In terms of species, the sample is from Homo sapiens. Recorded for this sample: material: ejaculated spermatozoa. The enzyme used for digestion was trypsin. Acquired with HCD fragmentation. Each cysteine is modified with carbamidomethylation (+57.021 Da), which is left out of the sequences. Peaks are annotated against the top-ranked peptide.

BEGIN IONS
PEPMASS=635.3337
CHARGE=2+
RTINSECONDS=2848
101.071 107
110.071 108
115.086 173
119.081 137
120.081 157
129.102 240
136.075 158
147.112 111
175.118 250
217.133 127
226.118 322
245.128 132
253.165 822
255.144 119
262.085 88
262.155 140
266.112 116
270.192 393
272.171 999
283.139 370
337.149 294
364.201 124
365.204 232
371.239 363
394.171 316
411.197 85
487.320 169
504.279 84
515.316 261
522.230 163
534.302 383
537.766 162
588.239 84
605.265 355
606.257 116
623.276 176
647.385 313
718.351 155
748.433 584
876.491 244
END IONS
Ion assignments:
m/z 175.118: y1 +R
m/z 272.171: y2 +P
m/z 371.239: y3 +V
m/z 534.302: y4 +Y
m/z 647.385: y5 +L
m/z 748.433: y6 +T
m/z 876.491: y7 +Q
m/z 266.112: b3 +[-17.0265]-QGP
m/z 394.171: b4 +Q
m/z 522.230: b5 +Q
m/z 623.276: b6 +T
m/z 255.144: y2-NH3
m/z 605.265: b6-H2O
m/z 718.351: b7-H2O
m/z 226.118: internal-PQ
m/z 283.139: internal-GPQ
m/z 411.197: internal-GPQQ
m/z 101.071: immonium Q
m/z 136.075: immonium Y
Sequences that fit:
#1 [-17.0265]-QGPQQTLYVPR - 0.99
Molecular formula: C57H88N16O17
Precursor error: +1.2 ppm
Protein: Beta-galactosidase-1-like protein (GLB1L, Q6UWU2)
Residues: 580-590
Residues whose order the peaks leave open: Q1-P3